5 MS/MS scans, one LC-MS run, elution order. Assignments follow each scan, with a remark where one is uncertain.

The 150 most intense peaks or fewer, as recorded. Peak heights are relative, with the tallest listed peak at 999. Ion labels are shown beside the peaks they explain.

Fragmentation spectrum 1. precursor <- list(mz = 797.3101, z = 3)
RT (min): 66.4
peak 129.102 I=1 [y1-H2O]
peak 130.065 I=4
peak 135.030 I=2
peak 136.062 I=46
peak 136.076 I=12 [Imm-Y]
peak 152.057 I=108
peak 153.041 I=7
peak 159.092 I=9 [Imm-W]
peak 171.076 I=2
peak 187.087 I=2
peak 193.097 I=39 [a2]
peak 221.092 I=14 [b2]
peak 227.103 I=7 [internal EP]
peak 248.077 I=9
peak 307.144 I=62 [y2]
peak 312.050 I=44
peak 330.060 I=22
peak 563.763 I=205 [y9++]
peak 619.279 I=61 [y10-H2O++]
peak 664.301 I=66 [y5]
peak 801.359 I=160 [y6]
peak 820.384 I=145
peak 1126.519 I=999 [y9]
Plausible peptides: {"GYTS(+79.97)EDDTWEPEVHLEDC(+57.02)K": "tentative, 40%", "GYT(+79.97)SEDDTWEPEVHLEDC(+57.02)K": "doubtful, 20%", "GYTSEDDT(+79.97)WEPEVHLEDC(+57.02)K": "doubtful, 20%", "GY(+79.97)TSEDDTWEPEVHLEDC(+57.02)K": "doubtful, 10%"}
Localization is not certain.

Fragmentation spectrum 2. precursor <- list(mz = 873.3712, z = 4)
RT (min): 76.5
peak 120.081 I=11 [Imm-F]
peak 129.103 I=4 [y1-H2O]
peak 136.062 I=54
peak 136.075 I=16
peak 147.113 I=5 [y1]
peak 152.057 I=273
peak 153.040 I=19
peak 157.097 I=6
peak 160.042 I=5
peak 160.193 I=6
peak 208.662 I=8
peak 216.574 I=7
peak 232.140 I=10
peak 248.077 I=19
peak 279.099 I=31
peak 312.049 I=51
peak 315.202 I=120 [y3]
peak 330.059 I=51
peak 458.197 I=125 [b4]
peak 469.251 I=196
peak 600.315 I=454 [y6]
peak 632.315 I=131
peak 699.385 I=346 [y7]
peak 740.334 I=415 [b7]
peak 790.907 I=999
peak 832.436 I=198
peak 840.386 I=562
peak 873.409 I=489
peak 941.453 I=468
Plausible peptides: {"GREDPGQVS(+79.97)SFFNSEEAESGEDEDIVGPMPAK": "doubtful, 15%", "GREDPGQVSS(+79.97)FFNSEEAESGEDEDIVGPMPAK": "doubtful, 15%", "GREDPGQVSSFFNSEEAES(+79.97)GEDEDIVGPMPAK": "doubtful, 15%", "GREDPGQVSSFFNS(+79.97)EEAESGEDEDIVGPMPAK": "doubtful, 15%"}
Localization is not certain.

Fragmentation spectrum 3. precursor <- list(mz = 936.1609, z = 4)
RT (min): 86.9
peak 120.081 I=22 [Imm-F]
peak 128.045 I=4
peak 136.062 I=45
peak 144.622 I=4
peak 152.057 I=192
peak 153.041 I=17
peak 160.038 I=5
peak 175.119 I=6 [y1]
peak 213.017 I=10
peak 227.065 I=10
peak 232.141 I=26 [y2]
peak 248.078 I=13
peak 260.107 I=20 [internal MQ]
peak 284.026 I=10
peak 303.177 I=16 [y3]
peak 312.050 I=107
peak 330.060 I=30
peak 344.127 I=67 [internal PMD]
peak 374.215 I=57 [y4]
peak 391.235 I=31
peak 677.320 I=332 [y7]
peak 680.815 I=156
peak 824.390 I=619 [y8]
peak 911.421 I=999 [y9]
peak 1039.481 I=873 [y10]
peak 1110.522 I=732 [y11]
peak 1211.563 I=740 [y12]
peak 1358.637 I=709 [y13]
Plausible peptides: {"STST(+79.97)PNVHMVSTTAPMDSSLMQFTAQSFSTDAAGR": "doubtful, 25%", "S(+79.97)TSTPNVHMVSTTAPMDSSLMQFTAQSFSTDAAGR": "doubtful, 20%", "STS(+79.97)TPNVHMVSTTAPMDSSLMQFTAQSFSTDAAGR": "doubtful, 10%", "STSTPNVHMVS(+79.97)TTAPMDSSLMQFTAQSFSTDAAGR": "doubtful, 10%"}
Localization is not certain.

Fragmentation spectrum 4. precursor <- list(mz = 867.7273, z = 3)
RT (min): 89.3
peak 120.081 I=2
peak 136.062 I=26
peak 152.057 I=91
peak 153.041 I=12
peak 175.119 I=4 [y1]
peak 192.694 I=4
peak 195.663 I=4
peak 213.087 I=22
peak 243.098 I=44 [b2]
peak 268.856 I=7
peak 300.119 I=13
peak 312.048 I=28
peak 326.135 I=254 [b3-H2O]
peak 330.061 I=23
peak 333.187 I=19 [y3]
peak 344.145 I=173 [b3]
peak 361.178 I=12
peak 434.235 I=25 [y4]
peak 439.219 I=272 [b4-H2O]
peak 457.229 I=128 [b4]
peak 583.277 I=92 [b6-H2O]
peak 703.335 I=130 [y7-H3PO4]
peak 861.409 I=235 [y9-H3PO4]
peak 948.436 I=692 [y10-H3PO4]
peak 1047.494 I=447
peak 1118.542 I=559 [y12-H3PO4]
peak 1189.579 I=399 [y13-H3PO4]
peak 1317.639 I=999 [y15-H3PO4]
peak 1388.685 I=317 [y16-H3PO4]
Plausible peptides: {"(+42.01)-AETLSGLGDASAAGAAAVSSAAS(+79.97)ETGTR": "fairly confident, 85%"}

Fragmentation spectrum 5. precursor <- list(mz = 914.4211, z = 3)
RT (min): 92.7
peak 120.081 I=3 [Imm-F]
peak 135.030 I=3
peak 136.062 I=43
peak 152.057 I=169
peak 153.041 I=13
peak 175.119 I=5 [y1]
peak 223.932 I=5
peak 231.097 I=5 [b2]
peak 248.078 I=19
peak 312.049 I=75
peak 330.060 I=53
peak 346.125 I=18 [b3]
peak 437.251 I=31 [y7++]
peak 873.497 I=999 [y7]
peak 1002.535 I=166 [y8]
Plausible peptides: {"TEDTLQMDVQS(+79.97)PSNLEPFQNVLR": "tentative, 45%", "TEDTLQMDVQSPS(+79.97)NLEPFQNVLR": "doubtful, 10%", "TEDT(+79.97)LQMDVQSPSNLEPFQNVLR": "doubtful, 5%"}
Localization is not certain.

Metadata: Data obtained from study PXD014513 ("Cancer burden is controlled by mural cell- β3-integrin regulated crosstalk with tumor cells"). Material from Mus musculus was analysed. Recorded for this sample: extract: TiO2 phosphopeptide enrichment. The sample was digested using trypsin. MS used: Q Exactive Plus.